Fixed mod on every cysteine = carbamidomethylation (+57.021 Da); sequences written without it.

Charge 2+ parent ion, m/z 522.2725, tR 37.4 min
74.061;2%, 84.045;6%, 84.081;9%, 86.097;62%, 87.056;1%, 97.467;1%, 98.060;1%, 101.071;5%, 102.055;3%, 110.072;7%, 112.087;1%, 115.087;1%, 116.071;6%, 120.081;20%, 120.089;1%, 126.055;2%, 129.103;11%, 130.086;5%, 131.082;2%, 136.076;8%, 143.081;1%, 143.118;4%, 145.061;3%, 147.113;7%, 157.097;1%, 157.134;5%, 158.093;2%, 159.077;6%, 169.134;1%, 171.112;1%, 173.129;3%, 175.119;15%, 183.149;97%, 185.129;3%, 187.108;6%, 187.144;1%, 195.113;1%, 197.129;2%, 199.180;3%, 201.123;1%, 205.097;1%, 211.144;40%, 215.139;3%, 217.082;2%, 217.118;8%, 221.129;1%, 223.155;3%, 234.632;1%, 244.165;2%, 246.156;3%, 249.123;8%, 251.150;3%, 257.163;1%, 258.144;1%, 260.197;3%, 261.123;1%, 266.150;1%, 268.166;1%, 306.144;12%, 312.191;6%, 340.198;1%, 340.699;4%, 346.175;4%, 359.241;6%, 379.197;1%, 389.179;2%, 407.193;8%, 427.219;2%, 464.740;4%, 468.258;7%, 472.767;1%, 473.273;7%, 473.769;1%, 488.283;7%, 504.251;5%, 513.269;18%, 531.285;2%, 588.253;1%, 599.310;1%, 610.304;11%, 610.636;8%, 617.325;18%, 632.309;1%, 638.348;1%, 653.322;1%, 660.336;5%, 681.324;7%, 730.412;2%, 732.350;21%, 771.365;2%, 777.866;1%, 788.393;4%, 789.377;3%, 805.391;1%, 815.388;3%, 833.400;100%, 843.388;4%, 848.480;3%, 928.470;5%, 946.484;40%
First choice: PLTDEELAR (very high, 99%)
Theoretical neutral mass: 1042.5295 Da; Mass error: +0.9 ppm; Backbone bonds with an ion: 8 of 8; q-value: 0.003; Protein: Alanine--tRNA ligase (alaS, A0A3G8M7W0); Precursor neutral mass: 1042.530 Da; Residues whose order the peaks leave open: none
Fragment matches:
  175.119 y1
  246.156 y2
  359.241 y3
  488.283 y4
  617.325 y5
  732.350 y6
  833.400 y7
  946.484 y8
  211.144 b2
  312.191 b3
  427.219 b4
  158.093 y1-NH3
  599.310 y5-H2O
  815.388 y7-H2O
  928.470 y8-H2O
  464.740 y8-H2O^2+
  183.149 a2
  513.269 precursor-H2O^2+
  157.134 internal-LA-CO
  185.129 internal-LA
  187.144 internal-LT-CO
  197.129 internal-LT-H2O
  215.139 internal-LT
  217.082 internal-TD
  74.061 Imm-T
  84.045 Imm-E-H2O
  86.097 Imm-L/I
  102.055 Imm-E
  112.087 Imm-R-NH3

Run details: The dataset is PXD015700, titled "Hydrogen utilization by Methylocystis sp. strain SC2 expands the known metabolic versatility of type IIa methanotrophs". The sample analysed here came from Methylocystis hydrogenophila. Conditions of this sample: strain: SC2; material: cells. The proteins underwent trypsin digestion. Instrument for these spectra: Q Exactive.